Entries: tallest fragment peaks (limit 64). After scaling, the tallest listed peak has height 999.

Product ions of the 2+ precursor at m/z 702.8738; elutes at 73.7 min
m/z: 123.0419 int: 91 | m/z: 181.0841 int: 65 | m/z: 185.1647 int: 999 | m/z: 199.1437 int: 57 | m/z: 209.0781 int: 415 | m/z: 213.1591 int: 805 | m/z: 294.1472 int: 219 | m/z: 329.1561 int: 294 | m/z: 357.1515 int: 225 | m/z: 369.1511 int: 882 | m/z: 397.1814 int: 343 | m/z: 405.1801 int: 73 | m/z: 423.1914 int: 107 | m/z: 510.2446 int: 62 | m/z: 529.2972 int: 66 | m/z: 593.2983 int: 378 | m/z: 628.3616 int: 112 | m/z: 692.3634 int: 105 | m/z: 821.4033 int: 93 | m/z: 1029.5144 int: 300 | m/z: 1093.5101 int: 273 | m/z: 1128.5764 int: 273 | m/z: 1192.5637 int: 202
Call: LVVGNTEVGIEM[Oxidation]K (confidence 99%)
Bond coverage: 7 of 12
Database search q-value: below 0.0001
Organism: Chlamydomonas reinhardtii
Neutral mass: 1403.733 Da
Residues the ladder does not order: L1-V2, G4-T6, G9-I10, M12-K13
Ion assignments: 185.16 [a2], 199.14 [int. VV], 213.16 [b2], 294.15 [y2], 405.18 [y3-H2O], 423.19 [y3], 510.24 [y9-NH3^2], 529.30 [y5-CH4SO], 593.30 [y5], 628.36 [y6-CH4SO], 692.36 [y6], 821.40 [y7], 1029.51 [y10-CH4SO], 1093.51 [y10]

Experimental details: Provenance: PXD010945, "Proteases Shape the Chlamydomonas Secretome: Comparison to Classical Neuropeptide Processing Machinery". Taxonomy: Chlamydomonas reinhardtii. The sample: material: soluble secretome of mating gametes; extract: SDS-PAGE gel slice, tryptic digest. Peptides were generated by digestion with trypsin. Instrument for these spectra: Orbitrap Fusion.